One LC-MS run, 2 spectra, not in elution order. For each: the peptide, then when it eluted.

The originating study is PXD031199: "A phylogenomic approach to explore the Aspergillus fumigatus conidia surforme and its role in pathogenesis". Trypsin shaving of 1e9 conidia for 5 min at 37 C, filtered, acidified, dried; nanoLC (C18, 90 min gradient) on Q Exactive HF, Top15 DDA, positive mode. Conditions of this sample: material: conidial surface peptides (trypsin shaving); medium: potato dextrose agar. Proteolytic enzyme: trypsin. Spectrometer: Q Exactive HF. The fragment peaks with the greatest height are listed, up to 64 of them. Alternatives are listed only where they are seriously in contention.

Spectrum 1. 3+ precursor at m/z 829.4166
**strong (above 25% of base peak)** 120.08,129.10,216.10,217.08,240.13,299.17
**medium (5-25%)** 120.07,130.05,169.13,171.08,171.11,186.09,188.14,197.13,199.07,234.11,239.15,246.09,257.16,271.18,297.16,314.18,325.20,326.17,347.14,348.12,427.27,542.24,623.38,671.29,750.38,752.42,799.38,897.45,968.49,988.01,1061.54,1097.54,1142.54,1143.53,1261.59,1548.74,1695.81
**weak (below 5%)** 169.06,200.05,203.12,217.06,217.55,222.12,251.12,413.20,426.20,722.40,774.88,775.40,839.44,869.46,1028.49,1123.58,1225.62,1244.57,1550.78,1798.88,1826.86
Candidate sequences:
  LGQKPVESEEKPARPAQEFMNT: very strong, 99%
Peaks accounted for: b3 at 299.17, y2-NH3 at 217.08, F immonium at 120.08, y2-H2O at 216.10, y11 at 1261.59, y2 at 234.11, b2 at 171.11, internal PAQ at 297.16, internal PVE at 326.17, b10 at 1097.54, internal GQK at 314.18, internal PVESEE at 671.29, b4 at 427.27, b7 at 752.42, y1 at 120.07, y3-NH3 at 348.12, internal PAR at 325.20, y3-H2O at 347.14, b9 at 968.49, a3 at 271.18, b19++ at 1061.54, internal PVESE at 542.24, b18++ at 988.01, b6 at 623.38, internal PVES at 413.20, y11-NH3 at 1244.57, internal PAQE at 426.20
Retention time: 40.8 min

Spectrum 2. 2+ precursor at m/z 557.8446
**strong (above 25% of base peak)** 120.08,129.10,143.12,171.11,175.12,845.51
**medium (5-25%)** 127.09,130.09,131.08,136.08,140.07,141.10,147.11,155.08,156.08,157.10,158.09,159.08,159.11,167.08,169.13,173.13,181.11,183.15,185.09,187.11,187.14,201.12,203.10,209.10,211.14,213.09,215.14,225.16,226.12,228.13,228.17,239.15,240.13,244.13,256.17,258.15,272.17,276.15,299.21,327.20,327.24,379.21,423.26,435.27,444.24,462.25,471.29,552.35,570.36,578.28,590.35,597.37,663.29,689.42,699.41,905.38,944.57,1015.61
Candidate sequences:
  VAVGVVKSVEK: very strong, 99%
Peaks accounted for: y1-H2O at 129.10, b2 at 171.11, a2 at 143.12, y8 at 845.51, y6 at 689.42, y4 at 462.25, y1 at 147.11, y1-NH3 at 130.09, y5 at 590.35, internal VGV at 256.17, internal AVG at 228.13, b4 at 327.20, y9 at 944.57, a4 at 299.21, y2-H2O at 258.15, y2 at 276.15, y4-H2O at 444.24, internal VVK at 327.24, y8++ at 423.26, y10 at 1015.61
Retention time: 33.2 min